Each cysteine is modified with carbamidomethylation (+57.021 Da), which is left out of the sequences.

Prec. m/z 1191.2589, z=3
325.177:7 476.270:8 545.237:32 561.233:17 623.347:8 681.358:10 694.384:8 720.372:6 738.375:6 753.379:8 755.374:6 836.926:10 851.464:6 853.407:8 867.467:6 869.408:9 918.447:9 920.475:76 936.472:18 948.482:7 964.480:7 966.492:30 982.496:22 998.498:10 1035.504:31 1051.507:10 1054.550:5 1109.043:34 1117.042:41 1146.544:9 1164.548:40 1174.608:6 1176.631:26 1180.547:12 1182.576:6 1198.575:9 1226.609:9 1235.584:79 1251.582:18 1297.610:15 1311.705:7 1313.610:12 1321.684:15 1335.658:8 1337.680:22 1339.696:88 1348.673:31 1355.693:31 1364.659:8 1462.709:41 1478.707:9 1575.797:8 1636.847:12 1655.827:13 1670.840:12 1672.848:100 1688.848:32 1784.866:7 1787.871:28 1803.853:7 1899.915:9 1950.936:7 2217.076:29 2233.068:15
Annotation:
476.270 y4+
623.347 y5+
694.384 y6+
920.475 y8+
1035.504 y9+
1164.548 y10+
1235.584 y11+
1348.673 y12+
1462.709 y13+
1575.797 y14+
1672.848 y15+
836.926 y15++
1787.871 y16+
2233.068 y21+
1117.042 y21++
1198.575 y22++
681.358 b8+
738.375 b9+
851.464 b10+
966.492 b11+
1176.631 b13+
1339.696 b14+
1899.915 b20+
1146.544 y10-H2O+
1655.827 y15-NH3+
1051.507 y20-H2O++
720.372 b9-H2O+
948.482 b11-H2O+
1321.684 b14-H2O+
1311.705 a14+
561.233 int(P[Oxidation]GGAFD)
Possible peptides:
1. IGGGPLGEGLDPLYP[Oxidation]GGAFDPLNLAEDPEAFSELK (60%)
2. another sequence or form (40%)
Precursor neutral mass: 3570.755 Da

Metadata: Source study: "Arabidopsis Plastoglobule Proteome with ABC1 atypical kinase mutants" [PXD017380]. Sampled organism(s): Arabidopsis thaliana. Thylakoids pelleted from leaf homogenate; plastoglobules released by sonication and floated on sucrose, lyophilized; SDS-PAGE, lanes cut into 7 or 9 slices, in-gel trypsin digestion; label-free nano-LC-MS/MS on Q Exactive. Conditions of this sample: strain: Col-0; time: 2.5 weeks growth; medium: soil, 16 hour photoperiod. Proteins were proteolysed with trypsin. The instrument was Q Exactive.